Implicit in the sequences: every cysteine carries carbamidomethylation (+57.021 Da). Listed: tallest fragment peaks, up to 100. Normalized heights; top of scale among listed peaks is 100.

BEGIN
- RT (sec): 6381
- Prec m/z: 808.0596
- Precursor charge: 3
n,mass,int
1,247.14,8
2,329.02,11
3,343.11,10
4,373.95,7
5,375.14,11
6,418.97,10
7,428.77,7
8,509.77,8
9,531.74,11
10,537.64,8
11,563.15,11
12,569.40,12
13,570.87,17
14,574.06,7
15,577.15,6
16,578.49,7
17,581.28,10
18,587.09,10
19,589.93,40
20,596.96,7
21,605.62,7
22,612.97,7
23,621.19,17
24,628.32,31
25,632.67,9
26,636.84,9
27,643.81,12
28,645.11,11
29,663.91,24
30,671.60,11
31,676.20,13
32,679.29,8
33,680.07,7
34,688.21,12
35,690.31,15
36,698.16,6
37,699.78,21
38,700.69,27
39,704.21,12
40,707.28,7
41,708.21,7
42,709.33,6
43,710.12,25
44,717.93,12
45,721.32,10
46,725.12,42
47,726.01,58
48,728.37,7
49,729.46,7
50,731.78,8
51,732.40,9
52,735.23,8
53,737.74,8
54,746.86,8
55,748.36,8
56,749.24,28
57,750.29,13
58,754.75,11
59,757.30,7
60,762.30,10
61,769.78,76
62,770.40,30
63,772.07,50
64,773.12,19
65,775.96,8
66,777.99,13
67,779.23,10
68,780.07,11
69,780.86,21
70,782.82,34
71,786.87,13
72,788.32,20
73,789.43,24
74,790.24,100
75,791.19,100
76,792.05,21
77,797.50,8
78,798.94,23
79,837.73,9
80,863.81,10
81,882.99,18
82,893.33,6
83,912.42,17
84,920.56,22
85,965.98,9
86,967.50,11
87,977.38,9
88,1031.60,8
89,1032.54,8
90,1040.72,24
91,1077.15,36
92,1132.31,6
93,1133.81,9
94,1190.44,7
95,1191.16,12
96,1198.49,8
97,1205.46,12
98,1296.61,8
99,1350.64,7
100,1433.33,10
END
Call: GVDLDALLDMSTDDLVQMFPAR, probable
Modifications: none; Monoisotopic mass: 2421.1556 Da; Bonds covered: 8 of 21
Fragment assignments:
mz,ion
343.11,y3
621.19,y5
690.31,y12++
732.40,y6-NH3
749.24,y6
750.29,y6 isotope
788.32,b15++
797.50,b8
837.73,b16++
912.42,b9
1031.60,b19-H2O++
1040.72,b19++
1133.81,y20++

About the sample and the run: For digestion, trypsin was used. Tandem mass spectra were obtained by CID. MS2 resolution: low (0.5 m/z tolerance).